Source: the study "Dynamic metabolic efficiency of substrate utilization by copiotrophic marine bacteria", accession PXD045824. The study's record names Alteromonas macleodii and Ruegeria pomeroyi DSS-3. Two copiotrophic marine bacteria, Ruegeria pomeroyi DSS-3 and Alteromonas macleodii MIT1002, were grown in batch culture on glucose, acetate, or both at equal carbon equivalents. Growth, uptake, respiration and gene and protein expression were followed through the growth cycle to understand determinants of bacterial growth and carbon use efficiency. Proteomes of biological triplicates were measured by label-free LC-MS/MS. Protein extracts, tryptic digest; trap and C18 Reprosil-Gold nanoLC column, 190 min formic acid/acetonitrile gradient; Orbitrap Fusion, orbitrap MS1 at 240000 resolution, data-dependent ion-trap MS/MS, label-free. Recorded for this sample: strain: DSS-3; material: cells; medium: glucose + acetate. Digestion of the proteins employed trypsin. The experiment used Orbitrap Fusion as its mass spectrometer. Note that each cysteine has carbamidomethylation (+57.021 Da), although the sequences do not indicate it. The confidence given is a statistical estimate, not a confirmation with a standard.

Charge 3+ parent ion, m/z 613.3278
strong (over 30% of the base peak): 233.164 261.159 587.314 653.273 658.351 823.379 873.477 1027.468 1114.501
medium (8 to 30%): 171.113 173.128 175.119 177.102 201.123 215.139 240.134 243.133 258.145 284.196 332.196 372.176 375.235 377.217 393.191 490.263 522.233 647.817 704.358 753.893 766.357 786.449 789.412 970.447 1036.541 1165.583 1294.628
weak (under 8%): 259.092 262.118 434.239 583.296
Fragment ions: 171.113: internal AV | 175.119: y1 | 215.139: internal LE-CO | 233.164: a2 | 243.133: internal LE | 259.092: internal EE | 261.159: b2 | 284.196: internal LAV | 332.196: b3 | 372.176: internal LEE | 375.235: y3 | 490.263: y4 | 583.296: y10 2+ | 587.314: y5 | 647.817: y11 2+ | 658.351: y6 | 704.358: y12 2+ | 753.893: y13 2+ | 786.449: y7 | 789.412: y14 2+ | 873.477: y8 | 1036.541: y9 | 1165.583: y10 | 1294.628: y11
Proposed peptides: {"FLAVLEEYSKAPDVTR": "confident"}
Formula: C84H132N20O26
Theoretical neutral mass: 1836.9622 Da
Mass error: -0.3 ppm
Explained intensity: 55%
Backbone bonds with an ion: 13 of 15
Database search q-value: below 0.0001
Taxon: Ruegeria pomeroyi
Precursor neutral mass: 1836.962 Da
Probably co-isolated: ISGFGLMEMSR, charge 2, m/z 614.30; its peaks: 201.123: b2 | 258.145: b3 | 393.191: y3 | 522.233: y4 | 653.273: y5 | 766.357: y6 | 823.379: y7 | 970.447: y8 | 1027.468: y9 | 1114.501: y10